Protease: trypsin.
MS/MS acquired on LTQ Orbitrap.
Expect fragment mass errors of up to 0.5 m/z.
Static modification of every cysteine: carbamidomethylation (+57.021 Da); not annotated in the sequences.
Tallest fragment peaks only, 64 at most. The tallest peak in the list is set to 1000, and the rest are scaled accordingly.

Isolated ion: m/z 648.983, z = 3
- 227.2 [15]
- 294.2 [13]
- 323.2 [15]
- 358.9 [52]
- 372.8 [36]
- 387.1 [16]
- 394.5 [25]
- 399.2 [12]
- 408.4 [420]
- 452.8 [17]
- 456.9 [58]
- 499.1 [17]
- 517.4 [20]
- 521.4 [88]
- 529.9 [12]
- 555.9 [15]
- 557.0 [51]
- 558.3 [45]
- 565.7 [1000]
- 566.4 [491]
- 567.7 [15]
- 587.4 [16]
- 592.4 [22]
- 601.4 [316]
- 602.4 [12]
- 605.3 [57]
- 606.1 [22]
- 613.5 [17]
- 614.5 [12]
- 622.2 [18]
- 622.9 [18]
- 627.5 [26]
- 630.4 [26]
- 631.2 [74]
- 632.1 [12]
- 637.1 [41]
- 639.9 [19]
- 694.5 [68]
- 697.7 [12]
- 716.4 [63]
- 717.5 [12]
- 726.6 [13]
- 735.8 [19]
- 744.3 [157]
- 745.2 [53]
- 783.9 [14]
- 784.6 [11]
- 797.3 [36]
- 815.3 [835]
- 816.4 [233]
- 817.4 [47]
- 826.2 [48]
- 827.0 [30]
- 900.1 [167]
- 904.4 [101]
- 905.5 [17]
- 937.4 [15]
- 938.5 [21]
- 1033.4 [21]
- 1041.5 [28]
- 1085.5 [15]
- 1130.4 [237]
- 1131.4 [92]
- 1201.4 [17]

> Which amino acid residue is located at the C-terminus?
The residue is lysine (K).

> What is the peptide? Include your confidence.
1) VAHHGELAPECVSTYFK - 99%

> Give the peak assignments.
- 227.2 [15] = unknown
- 294.2 [13] = unknown
- 323.2 [15] = unknown
- 358.9 [52] = unknown
- 372.8 [36] = unknown
- 387.1 [16] = unknown
- 394.5 [25] = unknown
- 399.2 [12] = unknown
- 408.4 [420] = b8^2
- 452.8 [17] = unknown
- 456.9 [58] = b9^2
- 499.1 [17] = unknown
- 517.4 [20] = y8^2
- 521.4 [88] = b10^2
- 529.9 [12] = unknown
- 555.9 [15] = unknown
- 557.0 [51] = unknown
- 558.3 [45] = y4
- 565.7 [1000] = y9^2
- 566.4 [491] = unknown
- 567.7 [15] = unknown
- 587.4 [16] = unknown
- 592.4 [22] = unknown
- 601.4 [316] = y10^2 or b11^2
- 602.4 [12] = unknown
- 605.3 [57] = unknown
- 606.1 [22] = unknown
- 613.5 [17] = unknown
- 614.5 [12] = unknown
- 622.2 [18] = unknown
- 622.9 [18] = unknown
- 627.5 [26] = unknown
- 630.4 [26] = unknown
- 631.2 [74] = b6
- 632.1 [12] = b6+i
- 637.1 [41] = unknown
- 639.9 [19] = unknown
- 694.5 [68] = b13^2
- 697.7 [12] = unknown
- 716.4 [63] = unknown
- 717.5 [12] = unknown
- 726.6 [13] = unknown
- 735.8 [19] = unknown
- 744.3 [157] = y6 or b7
- 745.2 [53] = unknown
- 783.9 [14] = unknown
- 784.6 [11] = unknown
- 797.3 [36] = b8-H2O
- 815.3 [835] = b8
- 816.4 [233] = b8+i
- 817.4 [47] = unknown
- 826.2 [48] = b15^2
- 827.0 [30] = unknown
- 900.1 [167] = b16^2
- 904.4 [101] = y7
- 905.5 [17] = y7+i
- 937.4 [15] = unknown
- 938.5 [21] = unknown
- 1033.4 [21] = y8
- 1041.5 [28] = b10
- 1085.5 [15] = unknown
- 1130.4 [237] = y9
- 1131.4 [92] = y9+i
- 1201.4 [17] = unknown

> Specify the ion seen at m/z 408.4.
Assignment for m/z 408.4: b8^2, i.e. the first 8 residues (VAHHGELA), charge 2+.